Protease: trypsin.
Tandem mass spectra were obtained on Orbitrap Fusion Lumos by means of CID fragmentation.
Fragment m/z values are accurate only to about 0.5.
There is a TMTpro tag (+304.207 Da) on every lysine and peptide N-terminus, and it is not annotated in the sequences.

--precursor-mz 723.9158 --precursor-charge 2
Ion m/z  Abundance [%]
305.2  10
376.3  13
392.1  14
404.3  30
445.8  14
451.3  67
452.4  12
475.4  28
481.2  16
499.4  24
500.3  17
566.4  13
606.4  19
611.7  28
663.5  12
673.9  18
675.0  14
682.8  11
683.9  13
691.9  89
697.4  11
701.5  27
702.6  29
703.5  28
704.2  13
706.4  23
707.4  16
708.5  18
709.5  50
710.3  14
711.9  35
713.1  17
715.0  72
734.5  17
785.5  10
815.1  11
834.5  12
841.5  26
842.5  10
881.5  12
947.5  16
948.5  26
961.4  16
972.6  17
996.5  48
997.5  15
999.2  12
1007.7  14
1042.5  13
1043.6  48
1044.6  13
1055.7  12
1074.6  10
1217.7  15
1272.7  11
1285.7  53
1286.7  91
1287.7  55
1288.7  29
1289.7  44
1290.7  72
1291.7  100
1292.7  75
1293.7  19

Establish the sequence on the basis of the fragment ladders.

At charge 2+, a precursor m/z of 723.9158 gives a neutral mass of 1445.817 Da.

y ladder (C-terminus first), start = water + proton (19.018):
y1 451.3: +432.3 = K(+304.21)
y2 566.4: +115.1 = D
y? 841.5: +275.1 = a gap that may be F + Q, or M(+15.99) + Q (this step gives no order)
y? 972.6: +131.1 = M
y? 1043.6: +71.0 = A
Last y ion to whole peptide (MH+): 403.2 = V with the terminal +304.21

b ions, from the N-terminus, starting at a proton (1.007):
b1 404.3: +403.3 = V with the terminal +304.21
b2 475.4: +71.1 = A
b3 606.4: +131.0 = M
b4 663.5: +57.1 = G
b5 734.5: +71.0 = A
b6 881.5: +147.0 = F
b7 996.5: +115.0 = D
From: last b ion; to: whole peptide (MH+ - H2O); difference: 432.3 = K(+304.21)

The matched sequence, VAMGAFDK, has a theoretical mass of 1445.820 Da.

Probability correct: 0.99
Peak labels:
- a1, 376.3
- b1, 404.3
- y1, 451.3
- y1 iso1, 452.4
- b2, 475.4
- y2, 566.4
- b3, 606.4
- b4, 663.5
- p-H2O^2, 715.0
- b5, 734.5
- y5, 841.5
- y5 iso1, 842.5
- b6, 881.5
- y6, 972.6
- b7, 996.5
- b7 iso1, 997.5
- y7, 1043.6
- y7 iso1, 1044.6